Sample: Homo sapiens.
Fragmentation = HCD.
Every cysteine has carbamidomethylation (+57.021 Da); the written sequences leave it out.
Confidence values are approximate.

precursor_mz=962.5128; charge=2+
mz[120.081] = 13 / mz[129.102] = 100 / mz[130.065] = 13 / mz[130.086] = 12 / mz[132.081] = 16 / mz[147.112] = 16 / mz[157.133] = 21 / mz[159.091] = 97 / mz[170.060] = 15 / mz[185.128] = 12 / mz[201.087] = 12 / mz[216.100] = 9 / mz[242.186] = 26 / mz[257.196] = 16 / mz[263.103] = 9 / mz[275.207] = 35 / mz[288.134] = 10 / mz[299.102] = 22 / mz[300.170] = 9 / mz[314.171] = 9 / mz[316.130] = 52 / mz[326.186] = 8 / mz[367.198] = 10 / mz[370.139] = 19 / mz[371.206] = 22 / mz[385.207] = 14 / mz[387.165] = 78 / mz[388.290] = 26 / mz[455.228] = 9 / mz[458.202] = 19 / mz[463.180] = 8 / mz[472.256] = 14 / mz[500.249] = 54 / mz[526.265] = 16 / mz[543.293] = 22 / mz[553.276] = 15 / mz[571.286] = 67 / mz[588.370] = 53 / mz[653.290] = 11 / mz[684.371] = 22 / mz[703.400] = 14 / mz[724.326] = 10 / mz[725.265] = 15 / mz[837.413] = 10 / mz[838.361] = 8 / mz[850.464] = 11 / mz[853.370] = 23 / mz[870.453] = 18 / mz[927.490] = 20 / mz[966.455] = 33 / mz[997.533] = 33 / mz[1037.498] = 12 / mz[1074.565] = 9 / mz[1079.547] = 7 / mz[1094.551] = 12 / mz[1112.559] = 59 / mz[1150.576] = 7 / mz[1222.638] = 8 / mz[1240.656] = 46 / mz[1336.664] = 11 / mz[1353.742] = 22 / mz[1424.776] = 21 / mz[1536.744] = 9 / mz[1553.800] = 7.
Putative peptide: AIWEAIKDFFDAEIKK [high, 99%]
Modifications: none
Chemical formula: C92H138N20O25
Calculated mass: 1923.0142 Da
Matched intensity: 78%
Cleavages seen: 13 of 15
Protein: Bifunctional glutamate/proline--tRNA ligase (EPRS1, P07814)
Residues: 1055-1070
Species: Homo sapiens
Precursor neutral mass: 1923.011 Da
Order taken from the database: A1-I2, A12-E13
Ion assignments: 120.081 imm(F); 129.102 y_1-H2O; 130.086 y_1-NH3; 147.112 y_1; 157.133 a_2; 159.091 imm(W); 185.128 b_2; 201.087 int(EA); 242.186 int(IK); 257.196 y_2-H2O; 263.103 int(DF); 275.207 y_2; 288.134 int(WE-CO); 300.170 int(IW); 314.171 int(EAI); 316.130 int(WE); 371.206 b_3; 387.165 int(WEA); 388.290 y_3; 463.180 int(FDAE); 472.256 a_4; 500.249 b_4; 543.293 a_5; 553.276 b_5-H2O; 571.286 b_5; 588.370 y_5; 684.371 b_6; 703.400 y_6; 850.464 y_7; 870.453 y_14^2+; 927.490 b_8; 997.533 y_8; 1074.565 b_9; 1094.551 y_9-H2O; 1112.559 y_9; 1222.638 y_10-H2O; 1240.656 y_10; 1336.664 b_11; 1353.742 y_11; 1424.776 y_12; 1536.744 b_13